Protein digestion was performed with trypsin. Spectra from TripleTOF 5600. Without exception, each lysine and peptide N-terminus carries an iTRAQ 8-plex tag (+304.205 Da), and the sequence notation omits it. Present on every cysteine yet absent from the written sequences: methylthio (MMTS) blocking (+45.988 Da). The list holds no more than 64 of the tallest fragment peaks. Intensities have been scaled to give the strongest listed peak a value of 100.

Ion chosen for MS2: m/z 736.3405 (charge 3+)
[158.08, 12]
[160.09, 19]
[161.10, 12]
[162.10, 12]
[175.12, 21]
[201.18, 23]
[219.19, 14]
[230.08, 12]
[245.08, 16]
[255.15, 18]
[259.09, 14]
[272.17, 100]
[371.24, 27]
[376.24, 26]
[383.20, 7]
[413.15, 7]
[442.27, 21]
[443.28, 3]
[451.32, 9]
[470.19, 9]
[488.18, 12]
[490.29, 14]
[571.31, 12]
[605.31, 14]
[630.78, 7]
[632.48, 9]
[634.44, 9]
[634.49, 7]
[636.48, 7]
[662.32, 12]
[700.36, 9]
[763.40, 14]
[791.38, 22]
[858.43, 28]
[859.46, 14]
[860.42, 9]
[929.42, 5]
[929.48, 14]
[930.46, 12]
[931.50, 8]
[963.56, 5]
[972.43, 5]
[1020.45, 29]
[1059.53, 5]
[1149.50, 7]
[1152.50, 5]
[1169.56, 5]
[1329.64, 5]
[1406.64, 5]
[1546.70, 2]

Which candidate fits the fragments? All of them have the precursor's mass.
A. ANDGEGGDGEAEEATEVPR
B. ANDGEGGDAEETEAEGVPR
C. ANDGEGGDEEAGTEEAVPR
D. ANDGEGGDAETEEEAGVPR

Answer: C, ANDGEGGDEEAGTEEAVPR. Ion matches (b and y): 9 for A, 9 for B, 14 for C and 8 for D.

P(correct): 0.99
Annotated peaks: 272.17 = y(2), 1020.45 = b(8), 858.43 = y(8), 371.24 = y(3), 376.24 = b(1), 791.38 = b(5), 442.27 = y(4), 175.12 = y(1), 255.15 = y(2)-NH3, 605.31 = b(3), 490.29 = b(2), 929.48 = y(9), 571.31 = y(5), 662.32 = b(4), 700.36 = y(6), 1149.50 = b(9), 1169.56 = y(11)-H2O